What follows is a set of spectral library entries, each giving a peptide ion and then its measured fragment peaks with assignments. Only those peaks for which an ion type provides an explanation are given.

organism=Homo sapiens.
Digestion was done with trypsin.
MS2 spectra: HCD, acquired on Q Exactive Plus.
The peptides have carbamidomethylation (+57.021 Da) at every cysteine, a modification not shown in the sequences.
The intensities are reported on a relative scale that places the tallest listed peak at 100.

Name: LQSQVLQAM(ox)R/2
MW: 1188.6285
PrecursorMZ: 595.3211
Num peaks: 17
101.07 18 imm. Q
112.09 11 imm. R-NH3
158.09 9 y1-NH3
175.12 52 y1
225.12 21 b2-NH3
242.15 49 b2
329.19 10 b3
457.25 12 y4-CH4SO
521.25 16 y4
570.34 37 y5-CH4SO
634.34 15 y5
669.40 29 b6
733.40 16 y6
844.45 12 y7-NH3
861.45 12 y7
884.49 100 y8-CH4SO
948.49 30 y8
Match confidence: 0.99